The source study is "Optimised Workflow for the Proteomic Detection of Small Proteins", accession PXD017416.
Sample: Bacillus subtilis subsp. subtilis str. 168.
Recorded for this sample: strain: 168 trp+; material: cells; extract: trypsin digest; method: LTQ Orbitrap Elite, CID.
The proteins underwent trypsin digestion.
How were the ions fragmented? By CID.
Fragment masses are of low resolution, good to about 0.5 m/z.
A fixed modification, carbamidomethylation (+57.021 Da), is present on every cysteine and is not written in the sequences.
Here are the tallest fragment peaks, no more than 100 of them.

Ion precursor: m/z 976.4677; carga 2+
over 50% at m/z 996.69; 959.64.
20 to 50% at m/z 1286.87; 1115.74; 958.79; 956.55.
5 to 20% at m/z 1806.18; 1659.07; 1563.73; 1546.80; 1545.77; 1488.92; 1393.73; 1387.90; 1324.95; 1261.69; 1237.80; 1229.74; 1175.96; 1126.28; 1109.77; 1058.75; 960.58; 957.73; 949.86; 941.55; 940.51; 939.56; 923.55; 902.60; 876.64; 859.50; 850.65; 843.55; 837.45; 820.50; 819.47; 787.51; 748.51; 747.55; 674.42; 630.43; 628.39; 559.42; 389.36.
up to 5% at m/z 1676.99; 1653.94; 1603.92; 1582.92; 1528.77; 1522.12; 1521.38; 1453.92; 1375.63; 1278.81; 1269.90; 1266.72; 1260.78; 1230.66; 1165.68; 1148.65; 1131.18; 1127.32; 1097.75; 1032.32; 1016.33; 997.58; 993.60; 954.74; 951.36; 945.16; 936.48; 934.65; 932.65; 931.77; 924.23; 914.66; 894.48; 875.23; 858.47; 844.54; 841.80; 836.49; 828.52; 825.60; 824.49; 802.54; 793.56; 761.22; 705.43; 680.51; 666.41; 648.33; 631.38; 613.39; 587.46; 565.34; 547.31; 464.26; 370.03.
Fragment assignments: 389.36 -> y3 +IEK, 559.42 -> y5 +GI, 674.42 -> y6 +N[Deamidated], 787.51 -> y7 +L, 902.60 -> y8 +D, 959.64 -> y9 +G, 1058.75 -> y10 +V, 1115.74 -> y11 +G, 1229.74 -> y12 +N, 1286.87 -> y13 +G, 1387.90 -> y14 +T, 1488.92 -> y15 +T, 1603.92 -> y16 +D, 802.54 -> y16^2+, 859.50 -> y17^2+ +N, 464.26 -> b4, 565.34 -> b5 +T, 666.41 -> b6 +T, 837.45 -> b8 +GN, 894.48 -> b9 +G, 993.60 -> b10 +V, 1165.68 -> b12 +GD, 1278.81 -> b13 +L, 1393.73 -> b14 +N[Deamidated], 1563.73 -> b16 +GI, 1676.99 -> b17 +I, 941.55 -> y9-H2O, 1097.75 -> y11-H2O, 850.65 -> y17-H2O^2+, 547.31 -> b5-H2O, 648.33 -> b6-H2O, 705.43 -> b7-H2O, 819.47 -> b8-H2O, 820.50 -> b8-NH3, 1148.65 -> b12-NH3, 1261.69 -> b13-NH3, 1375.63 -> b14-H2O, 1545.77 -> b16-H2O, 960.58 -> y9 isotope, 1230.66 -> y12 isotope
Ranked matches: {"SFNDTTGNGVGDLN[Deamidated]GIIEK": "confident"}
Mods: deamidation on N14
Molecular formula: C82H130N22O33
Matched intensity: 51%
Bond coverage: 15 of 18
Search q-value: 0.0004
Source protein: Trehalose-6-phosphate hydrolase (treA, P39795)
Location: 21-39
Species: Bacillus subtilis
Measured neutral mass: 1950.921 Da